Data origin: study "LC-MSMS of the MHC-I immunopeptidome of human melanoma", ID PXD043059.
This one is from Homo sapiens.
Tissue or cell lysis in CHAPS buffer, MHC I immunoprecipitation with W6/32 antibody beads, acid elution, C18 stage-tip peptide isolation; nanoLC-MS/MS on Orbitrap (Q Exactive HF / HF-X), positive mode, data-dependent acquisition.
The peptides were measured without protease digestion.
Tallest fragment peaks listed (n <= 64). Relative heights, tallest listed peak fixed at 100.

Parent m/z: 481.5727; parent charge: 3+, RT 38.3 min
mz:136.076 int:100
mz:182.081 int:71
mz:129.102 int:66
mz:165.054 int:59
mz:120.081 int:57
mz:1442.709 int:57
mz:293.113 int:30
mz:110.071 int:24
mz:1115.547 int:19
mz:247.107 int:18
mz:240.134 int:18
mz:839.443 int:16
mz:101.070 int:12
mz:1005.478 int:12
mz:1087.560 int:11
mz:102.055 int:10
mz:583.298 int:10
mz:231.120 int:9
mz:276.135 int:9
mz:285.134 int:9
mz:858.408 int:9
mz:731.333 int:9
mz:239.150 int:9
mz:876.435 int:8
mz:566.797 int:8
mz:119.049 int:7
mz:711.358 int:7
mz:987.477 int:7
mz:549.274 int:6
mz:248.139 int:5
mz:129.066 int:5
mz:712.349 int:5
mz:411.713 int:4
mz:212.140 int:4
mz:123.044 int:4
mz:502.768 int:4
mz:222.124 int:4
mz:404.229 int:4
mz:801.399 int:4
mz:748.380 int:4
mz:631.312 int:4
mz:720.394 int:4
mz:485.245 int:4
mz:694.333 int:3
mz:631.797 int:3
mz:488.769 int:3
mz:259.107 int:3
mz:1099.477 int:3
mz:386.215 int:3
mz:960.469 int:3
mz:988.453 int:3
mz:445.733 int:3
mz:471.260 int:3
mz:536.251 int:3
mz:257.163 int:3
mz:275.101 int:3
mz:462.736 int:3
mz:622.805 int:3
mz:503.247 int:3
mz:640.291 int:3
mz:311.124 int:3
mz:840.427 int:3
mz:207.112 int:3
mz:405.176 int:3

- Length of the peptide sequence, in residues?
  The peptide is 11 residues long.

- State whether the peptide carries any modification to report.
  No, none.

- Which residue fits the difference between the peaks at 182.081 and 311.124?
  A difference of 129.043 is observed; it matches glutamate (E), residue mass 129.043.

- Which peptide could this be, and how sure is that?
  KQFSTKHFQEY
Confidence: 0.99

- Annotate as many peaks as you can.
  y1 (182.081), y2 (311.124), b2 (257.163), b3 (404.229), b6 (720.394), b8^2 (502.768), b9^2 (566.797), b10^2 (631.312), y2-H2O (293.113), b2-H2O (239.150), b2-NH3 (240.134), b2-H2O^2 (120.081), b3-H2O (386.215), b7-H2O (839.443), b7-NH3 (840.427), b9-NH3 (1115.547), b10-NH3^2 (622.805), p (1442.709), internal QF-CO (248.139), internal QF (276.135), internal HF (285.134), internal FQE (405.176), imm(Q) (101.070), imm(E) (102.055), imm(H) (110.071), imm(Y) (136.076)